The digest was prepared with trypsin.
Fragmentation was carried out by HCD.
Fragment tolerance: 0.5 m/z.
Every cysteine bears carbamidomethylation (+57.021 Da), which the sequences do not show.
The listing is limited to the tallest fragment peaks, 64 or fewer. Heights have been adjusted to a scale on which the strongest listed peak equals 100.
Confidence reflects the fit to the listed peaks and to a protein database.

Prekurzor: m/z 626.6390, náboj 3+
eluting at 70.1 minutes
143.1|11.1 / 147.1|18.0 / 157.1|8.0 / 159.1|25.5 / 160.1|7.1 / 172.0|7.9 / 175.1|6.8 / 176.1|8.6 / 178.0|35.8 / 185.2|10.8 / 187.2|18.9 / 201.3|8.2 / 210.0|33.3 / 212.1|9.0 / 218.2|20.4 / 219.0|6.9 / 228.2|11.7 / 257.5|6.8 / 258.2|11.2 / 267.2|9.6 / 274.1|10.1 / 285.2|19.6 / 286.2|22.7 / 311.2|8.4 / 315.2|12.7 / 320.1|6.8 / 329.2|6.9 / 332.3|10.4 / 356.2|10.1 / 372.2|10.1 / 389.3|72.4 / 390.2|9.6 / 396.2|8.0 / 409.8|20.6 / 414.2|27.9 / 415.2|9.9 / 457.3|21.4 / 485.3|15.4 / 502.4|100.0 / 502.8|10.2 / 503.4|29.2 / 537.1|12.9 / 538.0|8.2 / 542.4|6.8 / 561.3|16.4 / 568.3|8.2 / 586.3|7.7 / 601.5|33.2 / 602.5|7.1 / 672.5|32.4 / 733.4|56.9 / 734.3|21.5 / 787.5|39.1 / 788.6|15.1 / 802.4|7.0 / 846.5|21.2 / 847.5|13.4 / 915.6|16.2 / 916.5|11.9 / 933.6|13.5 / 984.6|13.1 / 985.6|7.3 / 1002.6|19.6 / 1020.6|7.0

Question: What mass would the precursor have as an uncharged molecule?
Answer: The m/z less the proton mass (1.00728), all multiplied by 3, is 1876.895 Da.

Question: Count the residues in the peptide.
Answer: Its length is 18 residues.

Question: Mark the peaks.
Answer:
147.1 y1
218.2 y2
315.2 y3-NH3
332.3 y3
389.3 y4
390.2 y4 M+1
396.2 b3-H2O
414.2 b3
415.2 b3 M+1
485.3 y5-NH3
502.4 y5
561.3 b4
601.5 y6
602.5 y6 M+1
672.5 y7
787.5 y8
788.6 y8 M+1
846.5 b7
847.5 b7 M+1
933.6 b8
1020.6 b9

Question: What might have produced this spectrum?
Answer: FEHFGDLSSADAVLGNAK
Chance of being right: 0.98